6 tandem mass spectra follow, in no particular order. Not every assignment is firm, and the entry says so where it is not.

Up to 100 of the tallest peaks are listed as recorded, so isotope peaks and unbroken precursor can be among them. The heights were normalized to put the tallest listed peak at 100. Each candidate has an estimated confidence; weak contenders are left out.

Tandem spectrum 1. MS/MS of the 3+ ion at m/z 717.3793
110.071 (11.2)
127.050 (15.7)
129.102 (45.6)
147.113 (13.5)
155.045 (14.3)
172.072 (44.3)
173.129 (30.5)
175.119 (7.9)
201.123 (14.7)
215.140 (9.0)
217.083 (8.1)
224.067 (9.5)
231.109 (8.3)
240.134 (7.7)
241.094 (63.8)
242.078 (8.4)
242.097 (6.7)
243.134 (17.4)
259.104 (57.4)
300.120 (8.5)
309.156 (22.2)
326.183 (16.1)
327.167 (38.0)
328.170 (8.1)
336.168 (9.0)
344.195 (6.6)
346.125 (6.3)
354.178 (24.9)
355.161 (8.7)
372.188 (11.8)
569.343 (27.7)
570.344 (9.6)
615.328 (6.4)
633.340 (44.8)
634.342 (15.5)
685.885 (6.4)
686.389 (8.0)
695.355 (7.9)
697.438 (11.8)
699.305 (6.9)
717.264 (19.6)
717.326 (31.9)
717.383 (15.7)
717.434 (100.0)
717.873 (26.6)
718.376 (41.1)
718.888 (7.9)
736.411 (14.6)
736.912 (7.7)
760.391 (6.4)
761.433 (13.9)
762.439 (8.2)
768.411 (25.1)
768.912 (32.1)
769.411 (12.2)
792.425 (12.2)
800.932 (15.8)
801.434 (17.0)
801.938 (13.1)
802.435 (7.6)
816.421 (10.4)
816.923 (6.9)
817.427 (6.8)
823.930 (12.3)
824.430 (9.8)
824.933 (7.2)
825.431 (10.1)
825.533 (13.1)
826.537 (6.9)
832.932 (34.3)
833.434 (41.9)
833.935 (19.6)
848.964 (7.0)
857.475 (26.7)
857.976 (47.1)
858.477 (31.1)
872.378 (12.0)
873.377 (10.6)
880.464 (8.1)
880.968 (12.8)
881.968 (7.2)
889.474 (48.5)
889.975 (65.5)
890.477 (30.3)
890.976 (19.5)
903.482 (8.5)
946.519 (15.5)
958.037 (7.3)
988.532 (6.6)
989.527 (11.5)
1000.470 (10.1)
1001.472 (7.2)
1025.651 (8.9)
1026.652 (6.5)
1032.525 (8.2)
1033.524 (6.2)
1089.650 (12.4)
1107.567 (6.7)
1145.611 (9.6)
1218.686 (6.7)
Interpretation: GNSILETSEESIKKPM[Oxidation]NKK selected as M+1
How sure: 99%
Next best: none
Molecular formula: C90H157N25O33S; Bond coverage: 10 of 18; Observed mass: 2149.116 Da (M+1 peak); Order not shown by the fragments: G1-N2, T7-E9, S11-K13, P15-K18
Interpreted peaks: y1-H2O at 129.102; y1 at 147.113; b2-NH3 at 155.045; b2 at 172.072; a3 at 231.109; b3-H2O at 241.094; b3-NH3 at 242.078; b3-H2O M+1 at 242.097; b3 at 259.104; a4 at 344.195; internal SEE at 346.125; b4-H2O at 354.178; b4-NH3 at 355.161; b4 at 372.188; y5-CH4SO at 569.343; y5-CH4SO M+1 at 570.344; y5 at 633.340; y5 M+1 at 634.342; y6-CH4SO at 697.438; y13-CH4SO++ at 736.411; y13-CH4SO++ M+1 at 736.912; y6 at 761.433; y6 M+1 at 762.439; y13++ at 768.411; y13++ M+1 at 768.912; y13++ M+2 at 769.411; y14-CH4SO++ at 800.932; y14-CH4SO++ M+1 at 801.434; y14-CH4SO++ M+2 at 801.938; y14-CH4SO++ M+3 at 802.435; y14-H2O++ at 823.930; y14-H2O++ M+1 at 824.430; y14-H2O++ M+2 at 824.933; y14-H2O++ M+3 at 825.431; y7-CH4SO at 825.533; y7-CH4SO M+1 at 826.537; y14++ at 832.932; y14++ M+1 at 833.434; y14++ M+2 at 833.935; y15-CH4SO++ at 857.475; y15-CH4SO++ M+1 at 857.976; y15-CH4SO++ M+2 at 858.477; y15-H2O++ at 880.464; y15-H2O++ M+1 at 880.968; y15++ at 889.474; y15++ M+1 at 889.975; y15++ M+2 at 890.477; y15++ M+3 at 890.976; y17++ at 989.527; y9-CH4SO at 1025.651; y9-CH4SO M+1 at 1026.652; y9 at 1089.650; y10 at 1218.686

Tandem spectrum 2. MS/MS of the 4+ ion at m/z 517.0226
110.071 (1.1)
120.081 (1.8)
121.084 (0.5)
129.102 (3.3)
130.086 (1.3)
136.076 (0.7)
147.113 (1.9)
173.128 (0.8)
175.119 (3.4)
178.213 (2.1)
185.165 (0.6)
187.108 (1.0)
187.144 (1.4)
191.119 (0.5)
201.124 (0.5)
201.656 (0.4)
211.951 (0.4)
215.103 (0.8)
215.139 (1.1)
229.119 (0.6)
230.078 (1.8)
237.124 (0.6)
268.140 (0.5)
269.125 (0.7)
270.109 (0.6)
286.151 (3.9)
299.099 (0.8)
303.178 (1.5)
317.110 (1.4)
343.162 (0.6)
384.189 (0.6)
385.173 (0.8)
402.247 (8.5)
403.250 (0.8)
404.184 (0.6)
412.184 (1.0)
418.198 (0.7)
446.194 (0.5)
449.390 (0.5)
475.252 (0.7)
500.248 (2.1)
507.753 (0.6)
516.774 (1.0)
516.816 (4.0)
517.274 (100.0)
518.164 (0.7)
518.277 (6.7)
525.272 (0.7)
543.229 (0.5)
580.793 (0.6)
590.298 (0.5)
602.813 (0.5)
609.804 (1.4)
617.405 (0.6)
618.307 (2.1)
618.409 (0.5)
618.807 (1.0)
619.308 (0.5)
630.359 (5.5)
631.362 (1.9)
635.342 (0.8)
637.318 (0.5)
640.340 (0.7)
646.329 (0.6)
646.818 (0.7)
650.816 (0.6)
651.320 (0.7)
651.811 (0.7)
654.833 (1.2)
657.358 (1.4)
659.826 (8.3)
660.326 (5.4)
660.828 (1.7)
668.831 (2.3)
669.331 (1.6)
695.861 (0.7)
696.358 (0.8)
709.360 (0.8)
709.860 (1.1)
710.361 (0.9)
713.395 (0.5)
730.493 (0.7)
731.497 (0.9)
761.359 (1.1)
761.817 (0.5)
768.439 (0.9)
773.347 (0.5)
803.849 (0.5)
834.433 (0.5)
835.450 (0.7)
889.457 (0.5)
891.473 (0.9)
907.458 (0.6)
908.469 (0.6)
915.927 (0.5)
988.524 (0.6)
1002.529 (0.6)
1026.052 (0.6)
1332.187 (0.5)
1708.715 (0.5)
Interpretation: N[Deamidated]NSLKVPHGTEGTVIDVQR
How sure: 60%
Next best: NN[Deamidated]SLKVPHGTEGTVIDVQR - 35%
The doubt is over which residue is modified.
Observed mass: 2064.061 Da
Interpreted peaks (first sequence): imm. H at 110.071; internal SL-CO at 173.128; y1 at 175.119; internal DV-CO at 187.108; internal SL at 201.124; internal DV at 215.103; internal ID at 229.119; b2 at 230.078; y2-NH3 at 286.151; b3-H2O at 299.099; y2 at 303.178; b3 at 317.110; internal DVQ at 343.162; y3 at 402.247; y3 M+1 at 403.250; b4-H2O at 412.184; y4-NH3 at 500.248; b10++ at 525.272; b11-H2O++ at 580.793; b12++ at 618.307; b12++ M+1 at 618.807; b12++ M+2 at 619.308; y5 at 630.359; y5 M+1 at 631.362; b6 at 657.358; b13-H2O++ at 659.826; b13-H2O++ M+1 at 660.326; b13-H2O++ M+2 at 660.828; b13++ at 668.831; b13++ M+1 at 669.331; y13-H2O++ at 695.861; y13-H2O++ M+1 at 696.358; b14-H2O++ at 709.360; b14-H2O++ M+1 at 709.860; b14-H2O++ M+2 at 710.361; b8 at 891.473

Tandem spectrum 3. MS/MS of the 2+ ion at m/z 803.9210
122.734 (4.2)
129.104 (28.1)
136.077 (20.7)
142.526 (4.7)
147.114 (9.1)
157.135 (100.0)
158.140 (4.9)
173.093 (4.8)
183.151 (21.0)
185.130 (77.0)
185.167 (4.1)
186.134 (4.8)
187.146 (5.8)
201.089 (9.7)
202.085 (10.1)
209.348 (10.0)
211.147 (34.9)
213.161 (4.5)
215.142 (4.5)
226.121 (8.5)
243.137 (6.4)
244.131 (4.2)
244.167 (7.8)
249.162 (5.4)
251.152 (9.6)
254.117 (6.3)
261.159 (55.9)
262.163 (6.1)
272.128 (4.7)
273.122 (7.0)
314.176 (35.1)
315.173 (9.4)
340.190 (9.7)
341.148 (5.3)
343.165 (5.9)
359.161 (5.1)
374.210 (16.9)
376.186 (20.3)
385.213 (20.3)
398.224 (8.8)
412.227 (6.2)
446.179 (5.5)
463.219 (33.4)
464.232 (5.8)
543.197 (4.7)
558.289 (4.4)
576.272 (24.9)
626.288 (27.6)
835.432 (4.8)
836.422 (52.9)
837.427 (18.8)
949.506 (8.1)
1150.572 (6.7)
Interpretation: ALEAASNLPIYSN[Deamidated]NK selected as M+1
How sure: 95%
Next best: none
Molecular formula: C70H112N18O25; Bond coverage: 11 of 14; Observed mass: 1605.827 Da (M+1 peak); Order not shown by the fragments: A1-L2, S6-N7, P9-I10
Interpreted peaks: y1-H2O at 129.104; imm. Y at 136.077; y1 at 147.114; a2 at 157.135; a2 M+1 at 158.140; internal EA-CO at 173.093; internal LP-CO at 183.151; b2 at 185.130; b2 M+1 at 186.134; internal EA at 201.089; internal SN at 202.085; internal LP at 211.147; internal LE-CO at 215.142; internal LE at 243.137; y2-NH3 at 244.131; internal EAA-H2O at 254.117; y2 at 261.159; y2 M+1 at 262.163; internal EAA at 272.128; internal ASN at 273.122; b3 at 314.176; internal SNL at 315.173; y3-NH3 at 359.161; internal PIY at 374.210; y3 at 376.186; b4 at 385.213; internal SNLP at 412.227; y4 at 463.219; internal PIYSN[Deamidated] at 576.272; y5 at 626.288; y7 at 836.422; y7 M+1 at 837.427; y8 at 949.506; y10 at 1150.572

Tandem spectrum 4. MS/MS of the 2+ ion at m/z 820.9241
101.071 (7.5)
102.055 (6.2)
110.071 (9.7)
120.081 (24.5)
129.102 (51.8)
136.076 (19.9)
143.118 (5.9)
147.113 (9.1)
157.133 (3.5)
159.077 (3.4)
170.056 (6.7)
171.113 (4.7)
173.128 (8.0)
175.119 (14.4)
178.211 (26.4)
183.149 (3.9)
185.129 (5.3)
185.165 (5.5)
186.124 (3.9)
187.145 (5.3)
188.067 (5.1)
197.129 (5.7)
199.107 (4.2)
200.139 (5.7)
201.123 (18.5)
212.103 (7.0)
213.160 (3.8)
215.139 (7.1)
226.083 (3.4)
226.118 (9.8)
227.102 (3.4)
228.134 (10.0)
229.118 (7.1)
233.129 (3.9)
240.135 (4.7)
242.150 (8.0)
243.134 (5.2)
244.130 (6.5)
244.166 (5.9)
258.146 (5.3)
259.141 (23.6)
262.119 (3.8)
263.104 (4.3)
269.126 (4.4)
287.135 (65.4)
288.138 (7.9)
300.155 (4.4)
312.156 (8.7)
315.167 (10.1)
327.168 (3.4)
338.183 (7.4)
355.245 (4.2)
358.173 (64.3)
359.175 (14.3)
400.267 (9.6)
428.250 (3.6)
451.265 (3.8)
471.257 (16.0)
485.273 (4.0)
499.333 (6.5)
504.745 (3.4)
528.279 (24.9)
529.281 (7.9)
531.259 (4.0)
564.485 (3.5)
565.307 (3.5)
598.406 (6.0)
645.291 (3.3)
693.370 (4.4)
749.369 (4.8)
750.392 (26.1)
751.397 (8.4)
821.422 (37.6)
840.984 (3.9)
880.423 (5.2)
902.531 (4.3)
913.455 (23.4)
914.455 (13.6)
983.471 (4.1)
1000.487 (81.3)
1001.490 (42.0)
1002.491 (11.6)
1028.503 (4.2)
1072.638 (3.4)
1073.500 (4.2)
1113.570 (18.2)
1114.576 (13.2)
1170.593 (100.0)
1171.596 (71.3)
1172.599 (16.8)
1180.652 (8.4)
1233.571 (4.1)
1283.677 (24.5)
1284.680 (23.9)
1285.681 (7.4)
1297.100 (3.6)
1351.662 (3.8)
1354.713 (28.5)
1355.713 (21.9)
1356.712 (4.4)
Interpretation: [Acetyl]-SGVALGISYGQNLYR selected as M+1
How sure: 99%
Next best: none
Molecular formula: C73H114N20O23; Bond coverage: 12 of 14; Observed mass: 1639.834 Da (M+1 peak); Order not shown by the fragments: S1-V3
Interpreted peaks: imm. Q at 101.071; a1 at 102.055; imm. Y at 136.076; a2 at 159.077; y1 at 175.119; internal GVA at 228.134; internal ALG at 242.150; a3 at 258.146; y2 at 338.183; y3 at 451.265; y4 at 565.307; y5 at 693.370; y6 at 750.392; y6 M+1 at 751.397; y7 at 913.455; y7 M+1 at 914.455; y8 at 1000.487; y8 M+1 at 1001.490; y8 M+2 at 1002.491; y9 at 1113.570; y9 M+1 at 1114.576; y10 at 1170.593; y10 M+1 at 1171.596; y10 M+2 at 1172.599; y11 at 1283.677; y11 M+1 at 1284.680; y11 M+2 at 1285.681; y12 at 1354.713; y12 M+1 at 1355.713; y12 M+2 at 1356.712

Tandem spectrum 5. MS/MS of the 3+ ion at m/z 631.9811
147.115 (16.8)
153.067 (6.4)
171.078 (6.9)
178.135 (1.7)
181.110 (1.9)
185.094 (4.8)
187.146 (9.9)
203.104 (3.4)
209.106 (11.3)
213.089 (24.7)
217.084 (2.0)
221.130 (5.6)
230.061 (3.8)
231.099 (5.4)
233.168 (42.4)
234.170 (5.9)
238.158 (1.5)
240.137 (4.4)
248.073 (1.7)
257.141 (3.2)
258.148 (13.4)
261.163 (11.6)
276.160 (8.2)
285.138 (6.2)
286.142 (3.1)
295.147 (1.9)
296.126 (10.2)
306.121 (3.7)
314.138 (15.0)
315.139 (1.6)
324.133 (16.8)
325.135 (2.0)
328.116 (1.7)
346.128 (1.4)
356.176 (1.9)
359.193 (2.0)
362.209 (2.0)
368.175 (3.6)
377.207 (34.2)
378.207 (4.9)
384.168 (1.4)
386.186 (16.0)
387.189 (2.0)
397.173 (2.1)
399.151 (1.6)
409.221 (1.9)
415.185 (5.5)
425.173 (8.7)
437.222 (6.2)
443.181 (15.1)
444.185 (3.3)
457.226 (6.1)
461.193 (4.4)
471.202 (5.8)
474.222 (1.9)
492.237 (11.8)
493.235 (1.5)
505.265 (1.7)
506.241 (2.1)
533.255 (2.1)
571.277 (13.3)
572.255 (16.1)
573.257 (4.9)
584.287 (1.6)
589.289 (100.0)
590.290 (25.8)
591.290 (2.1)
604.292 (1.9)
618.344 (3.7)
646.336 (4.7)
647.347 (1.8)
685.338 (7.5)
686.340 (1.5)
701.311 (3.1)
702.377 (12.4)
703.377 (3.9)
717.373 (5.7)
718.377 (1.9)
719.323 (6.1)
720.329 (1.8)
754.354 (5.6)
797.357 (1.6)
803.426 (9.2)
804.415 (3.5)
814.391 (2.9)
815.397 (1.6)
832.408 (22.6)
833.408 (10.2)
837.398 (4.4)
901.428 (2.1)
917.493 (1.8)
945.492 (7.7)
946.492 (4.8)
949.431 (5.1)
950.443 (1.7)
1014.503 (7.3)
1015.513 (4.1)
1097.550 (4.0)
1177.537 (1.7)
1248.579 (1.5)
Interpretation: not identified
Observed mass: 1892.921 Da

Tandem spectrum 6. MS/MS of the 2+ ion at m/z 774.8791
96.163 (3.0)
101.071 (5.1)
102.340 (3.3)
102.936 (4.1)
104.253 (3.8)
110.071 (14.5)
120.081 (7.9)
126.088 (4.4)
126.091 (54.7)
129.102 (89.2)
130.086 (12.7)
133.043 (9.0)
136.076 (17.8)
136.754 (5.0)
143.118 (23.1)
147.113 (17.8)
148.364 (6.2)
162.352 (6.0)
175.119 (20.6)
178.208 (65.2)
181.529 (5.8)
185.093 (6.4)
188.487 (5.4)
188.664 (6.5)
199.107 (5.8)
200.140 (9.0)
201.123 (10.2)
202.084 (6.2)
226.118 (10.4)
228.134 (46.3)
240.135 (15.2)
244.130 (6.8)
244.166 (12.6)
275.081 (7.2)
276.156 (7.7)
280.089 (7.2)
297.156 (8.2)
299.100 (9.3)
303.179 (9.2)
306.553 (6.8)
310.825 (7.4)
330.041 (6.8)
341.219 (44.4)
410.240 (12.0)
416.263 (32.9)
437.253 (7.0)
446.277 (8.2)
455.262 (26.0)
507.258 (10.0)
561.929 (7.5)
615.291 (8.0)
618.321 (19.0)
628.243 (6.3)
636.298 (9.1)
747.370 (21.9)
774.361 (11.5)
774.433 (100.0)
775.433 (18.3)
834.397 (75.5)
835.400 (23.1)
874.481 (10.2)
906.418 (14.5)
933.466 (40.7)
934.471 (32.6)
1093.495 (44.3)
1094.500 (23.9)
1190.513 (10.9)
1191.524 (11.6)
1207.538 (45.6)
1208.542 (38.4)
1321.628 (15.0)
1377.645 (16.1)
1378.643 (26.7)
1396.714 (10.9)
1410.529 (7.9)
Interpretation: not identified
Observed mass: 1547.744 Da

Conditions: Derived from Borreliella burgdorferi. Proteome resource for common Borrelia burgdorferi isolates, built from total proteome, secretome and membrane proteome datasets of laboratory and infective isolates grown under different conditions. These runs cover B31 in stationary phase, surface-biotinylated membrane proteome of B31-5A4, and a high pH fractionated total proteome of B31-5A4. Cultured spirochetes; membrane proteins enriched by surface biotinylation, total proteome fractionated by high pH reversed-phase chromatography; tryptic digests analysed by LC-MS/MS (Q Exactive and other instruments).